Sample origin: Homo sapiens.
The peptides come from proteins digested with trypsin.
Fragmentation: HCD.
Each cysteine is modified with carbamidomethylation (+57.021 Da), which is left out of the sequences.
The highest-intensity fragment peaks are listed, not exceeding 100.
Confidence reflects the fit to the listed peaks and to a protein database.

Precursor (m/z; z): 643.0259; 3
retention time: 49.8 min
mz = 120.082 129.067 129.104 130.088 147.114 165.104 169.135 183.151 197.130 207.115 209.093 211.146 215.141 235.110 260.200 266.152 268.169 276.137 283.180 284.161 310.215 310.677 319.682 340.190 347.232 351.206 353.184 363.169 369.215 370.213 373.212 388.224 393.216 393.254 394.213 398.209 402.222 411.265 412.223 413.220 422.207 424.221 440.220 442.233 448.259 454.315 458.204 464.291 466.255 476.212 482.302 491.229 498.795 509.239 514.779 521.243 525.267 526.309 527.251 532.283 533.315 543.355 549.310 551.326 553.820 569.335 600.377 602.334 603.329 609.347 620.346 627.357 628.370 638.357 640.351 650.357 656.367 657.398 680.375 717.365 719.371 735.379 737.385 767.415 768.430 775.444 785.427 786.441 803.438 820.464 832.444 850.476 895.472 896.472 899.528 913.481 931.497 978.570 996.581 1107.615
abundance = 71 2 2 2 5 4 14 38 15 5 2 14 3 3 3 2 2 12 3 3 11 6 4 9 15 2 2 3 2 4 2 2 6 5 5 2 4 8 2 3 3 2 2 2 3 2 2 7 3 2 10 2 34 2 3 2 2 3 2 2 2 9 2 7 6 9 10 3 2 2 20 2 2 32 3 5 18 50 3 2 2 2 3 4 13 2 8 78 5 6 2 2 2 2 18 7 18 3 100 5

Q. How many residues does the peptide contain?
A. It has 19 residues.

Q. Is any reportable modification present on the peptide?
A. None to report.

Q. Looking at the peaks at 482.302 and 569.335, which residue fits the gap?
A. Measured gap 87.033 versus residue mass 87.032: a match to serine (S).

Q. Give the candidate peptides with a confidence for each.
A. PVLTASSFQPIEGGPVSLK
Match confidence: confident
Not ruled out: none

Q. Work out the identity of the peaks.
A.
  147.114 y1
  260.200 y2
  347.232 y3
  543.355 y5
  600.377 y6
  657.398 y7
  786.441 y8
  899.528 y9
  996.581 y10
  498.795 y10++
  197.130 b2
  310.215 b3
  411.265 b4
  482.302 b5
  569.335 b6
  656.367 b7
  803.438 b8
  931.497 b9
  129.104 y1-H2O
  130.088 y1-NH3
  215.141 y4-NH3++
  768.430 y8-H2O
  978.570 y10-H2O
  1107.615 y11-NH3
  553.820 y11-H2O++
  627.357 y12-H2O++
  393.254 b4-H2O
  464.291 b5-H2O
  551.326 b6-H2O
  638.357 b7-H2O
  785.427 b8-H2O
  913.481 b9-H2O
  169.135 a2
  628.370 a7
  775.444 a8
  183.151 internal PI-CO
  207.115 internal SF-CO
  211.146 internal PI
  235.110 internal SF
  266.152 internal PVS-H2O
  276.137 internal FQ
  284.161 internal PVS
  340.190 internal PIE
  363.169 internal SFQ
  373.212 internal LTAS
  120.082 Imm-F

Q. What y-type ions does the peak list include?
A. y1, y2, y3, y5, y6, y7, y8, y9 and y10.